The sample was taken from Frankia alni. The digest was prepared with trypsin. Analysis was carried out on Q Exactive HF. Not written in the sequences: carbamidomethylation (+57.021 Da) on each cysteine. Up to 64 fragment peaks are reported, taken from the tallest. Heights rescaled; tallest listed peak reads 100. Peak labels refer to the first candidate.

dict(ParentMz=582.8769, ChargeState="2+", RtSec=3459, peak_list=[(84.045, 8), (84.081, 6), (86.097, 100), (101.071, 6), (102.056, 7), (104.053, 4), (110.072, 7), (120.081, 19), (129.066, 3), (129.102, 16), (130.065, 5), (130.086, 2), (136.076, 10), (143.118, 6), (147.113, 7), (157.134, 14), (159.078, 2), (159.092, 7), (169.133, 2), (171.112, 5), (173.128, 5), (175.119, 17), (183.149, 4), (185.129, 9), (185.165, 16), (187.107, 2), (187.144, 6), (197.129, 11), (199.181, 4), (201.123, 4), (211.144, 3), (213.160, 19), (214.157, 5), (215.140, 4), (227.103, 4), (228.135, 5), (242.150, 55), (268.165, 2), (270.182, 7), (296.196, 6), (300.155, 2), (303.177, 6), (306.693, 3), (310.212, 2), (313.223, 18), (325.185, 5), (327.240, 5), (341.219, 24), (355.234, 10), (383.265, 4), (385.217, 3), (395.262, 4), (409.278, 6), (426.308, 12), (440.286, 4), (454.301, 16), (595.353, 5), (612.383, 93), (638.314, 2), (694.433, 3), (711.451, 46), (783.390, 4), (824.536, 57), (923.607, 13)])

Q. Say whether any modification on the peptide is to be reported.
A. No modification to report.

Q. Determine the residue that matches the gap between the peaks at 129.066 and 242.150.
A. With a residue mass of 113.084, leucine or isoleucine (L/I) matches the gap of 113.084.

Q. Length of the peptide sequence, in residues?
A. Number of residues: 11.

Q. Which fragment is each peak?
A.
- y1, 175.119
- y5, 612.383
- y5++, 306.693
- y6, 711.451
- y7, 824.536
- y8, 923.607
- b2, 129.066
- b3, 242.150
- b4, 341.219
- b5, 454.301
- y3-NH3, 385.217
- y5-NH3, 595.353
- a2, 101.071
- a3, 214.157
- a4, 313.223
- a5, 426.308
- int GL-CO, 143.118
- int VP-CO, 169.133
- int GL, 171.112
- int PI-CO, 183.149
- int LV-CO, 185.165
- int VP, 197.129
- int PI, 211.144
- int LV, 213.160
- int IN, 228.135
- int GLV, 270.182
- int LVP, 310.212
- int PIN, 325.185
- int GLVL, 383.265
- int VLVP, 409.278
- imm(L/I), 86.097

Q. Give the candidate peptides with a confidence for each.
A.
#1 AGLVLVPINIR 0.99

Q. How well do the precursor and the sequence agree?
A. With a calculated m/z of 582.8768, the error comes to +0.2 ppm.

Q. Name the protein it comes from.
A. Acyl-CoA synthetase (Long-chain-fatty-acid--CoA ligase) (FRAAL3400, Q0RKB4), residues 78 to 88.

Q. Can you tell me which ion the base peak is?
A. Assignment for m/z 86.097: imm(L/I), i.e. the immonium ion of leucine or isoleucine.

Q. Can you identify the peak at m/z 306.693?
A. m/z 306.693 is identified as y5++, representing the last 5 residues (PINIR), charge 2+.